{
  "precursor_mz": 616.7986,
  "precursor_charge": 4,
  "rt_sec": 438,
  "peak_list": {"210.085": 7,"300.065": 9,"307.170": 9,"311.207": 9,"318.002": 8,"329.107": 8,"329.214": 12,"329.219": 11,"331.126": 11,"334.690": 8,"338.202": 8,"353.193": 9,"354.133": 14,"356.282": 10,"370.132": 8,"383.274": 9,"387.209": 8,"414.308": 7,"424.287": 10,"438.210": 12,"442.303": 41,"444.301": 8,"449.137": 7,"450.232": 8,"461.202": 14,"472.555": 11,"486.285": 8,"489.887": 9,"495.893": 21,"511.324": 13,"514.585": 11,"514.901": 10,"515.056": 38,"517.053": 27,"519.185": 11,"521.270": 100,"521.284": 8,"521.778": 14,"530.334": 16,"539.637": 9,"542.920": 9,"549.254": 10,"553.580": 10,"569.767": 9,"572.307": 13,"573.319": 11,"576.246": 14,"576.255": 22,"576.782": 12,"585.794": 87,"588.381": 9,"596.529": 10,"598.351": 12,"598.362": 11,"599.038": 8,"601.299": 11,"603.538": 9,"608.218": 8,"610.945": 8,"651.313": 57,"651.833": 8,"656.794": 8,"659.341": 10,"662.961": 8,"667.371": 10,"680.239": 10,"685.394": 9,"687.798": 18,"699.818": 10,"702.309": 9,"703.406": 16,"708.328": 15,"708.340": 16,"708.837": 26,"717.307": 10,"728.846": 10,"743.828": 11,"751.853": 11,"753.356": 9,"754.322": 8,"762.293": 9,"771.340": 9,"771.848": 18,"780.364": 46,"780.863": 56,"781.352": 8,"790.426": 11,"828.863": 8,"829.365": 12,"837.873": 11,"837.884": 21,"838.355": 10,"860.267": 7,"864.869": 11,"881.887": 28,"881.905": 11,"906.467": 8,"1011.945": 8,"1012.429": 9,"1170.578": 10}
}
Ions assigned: [(311.207, "b3-H2O"), (329.219, "b3"), (387.209, "b8-NH3++"), (414.308, "a4"), (424.287, "b4-H2O"), (442.303, "b4"), (472.555, "y12+++"), (511.324, "b5-H2O"), (521.270, "y9++"), (576.782, "y10-H2O++"), (585.794, "y10++"), (598.351, "b6-H2O"), (651.313, "y11++"), (685.394, "b7-H2O"), (699.818, "y12-NH3++"), (703.406, "b7"), (708.328, "y12++"), (751.853, "y13++"), (771.848, "y14-NH3++"), (780.364, "y14++"), (780.863, "y14++ M+1"), (790.426, "b8"), (828.863, "y15-H2O++"), (829.365, "y15-NH3++"), (837.873, "y15++"), (1011.945, "y19++"), (1170.578, "y10")]
Match: SKIISSSSDGSNMEGESSYSKRK - high
Modifications: none
Elemental formula: C99H166N30O41S
Calculated mass: 2463.1547 Da
Precursor mass error: +4.3 ppm
Intensity explained: 43%
Bond coverage: 10 of 22
Protein: Seminal vesicle secretory protein 4 (Svs4, P18419)
Residues: 81-103
Species: Mus musculus
Observed mass: 2463.165 Da
Order not shown by the fragments: S1-I3, G15-K23

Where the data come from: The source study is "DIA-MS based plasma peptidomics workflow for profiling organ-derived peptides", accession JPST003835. Taxon: Mus musculus. Peptides analyzed as is, no protease digest. Tandem mass spectra were obtained on timsTOF HT.